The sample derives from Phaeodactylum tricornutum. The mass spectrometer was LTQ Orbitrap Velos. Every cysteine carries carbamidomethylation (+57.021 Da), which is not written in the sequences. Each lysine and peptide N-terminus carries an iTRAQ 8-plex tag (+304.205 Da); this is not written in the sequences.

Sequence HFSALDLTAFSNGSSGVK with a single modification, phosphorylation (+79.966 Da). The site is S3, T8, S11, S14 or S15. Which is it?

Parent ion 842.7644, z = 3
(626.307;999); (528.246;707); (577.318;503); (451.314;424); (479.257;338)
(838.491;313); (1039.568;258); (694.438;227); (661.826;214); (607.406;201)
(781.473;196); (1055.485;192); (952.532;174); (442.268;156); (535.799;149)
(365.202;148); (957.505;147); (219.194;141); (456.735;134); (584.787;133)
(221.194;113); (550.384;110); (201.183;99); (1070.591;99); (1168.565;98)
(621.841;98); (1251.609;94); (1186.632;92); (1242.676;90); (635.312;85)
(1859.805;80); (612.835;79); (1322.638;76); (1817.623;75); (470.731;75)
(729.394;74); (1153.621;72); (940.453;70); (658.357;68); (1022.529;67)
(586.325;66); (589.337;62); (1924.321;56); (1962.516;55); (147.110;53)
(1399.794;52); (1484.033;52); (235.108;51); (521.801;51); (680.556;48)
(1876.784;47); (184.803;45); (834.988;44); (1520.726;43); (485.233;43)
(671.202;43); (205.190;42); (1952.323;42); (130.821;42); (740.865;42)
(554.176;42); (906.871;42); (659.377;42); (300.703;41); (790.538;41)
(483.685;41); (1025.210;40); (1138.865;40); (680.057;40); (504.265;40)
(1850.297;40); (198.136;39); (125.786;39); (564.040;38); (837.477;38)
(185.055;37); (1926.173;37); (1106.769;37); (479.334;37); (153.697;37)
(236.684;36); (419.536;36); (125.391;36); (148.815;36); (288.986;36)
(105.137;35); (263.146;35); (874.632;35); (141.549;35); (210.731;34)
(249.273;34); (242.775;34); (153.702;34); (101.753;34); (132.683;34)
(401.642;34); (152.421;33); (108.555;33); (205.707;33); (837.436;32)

Site assignment: S3 (HFS[+79.9663]ALDLTAFSNGSSGVK). b6^2 at 528.246, b7^2 at 584.787 and b6 at 1055.485 will fit S3 but will not fit T8. A fit to b6^2 at 528.246, y8 at 1039.568 and b6 at 1055.485 is obtained with S3 and not with S11. For b6^2 at 528.246, y6 at 838.491 and y8 at 1039.568, S3 gives a match and placement on S14 gives none.

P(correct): 0.99
Fragment assignments: [(626.307, "b8-H2O^2"), (528.246, "b6^2"), (451.314, "y1"), (479.257, "b6-H3PO4^2"), (838.491, "y6"), (1039.568, "y8"), (694.438, "y4"), (661.826, "b9-H2O^2"), (607.406, "y3"), (781.473, "y5"), (1055.485, "b6"), (952.532, "y7"), (442.268, "b1"), (535.799, "b7-H3PO4^2"), (365.202, "b4-H3PO4^2"), (957.505, "b6-H3PO4"), (584.787, "b7^2"), (550.384, "y2"), (1070.591, "b7-H3PO4"), (1168.565, "b7"), (621.841, "b9-H3PO4^2"), (1251.609, "b8-H2O"), (1186.632, "y9"), (1242.676, "b9-H3PO4"), (635.312, "b8^2"), (1322.638, "b9-H2O"), (470.731, "b5^2"), (729.394, "b4-H3PO4"), (940.453, "b5"), (658.357, "b3-H3PO4"), (1022.529, "y8-NH3"), (586.325, "b8-H3PO4^2"), (589.337, "b2"), (235.108, "int. FS")]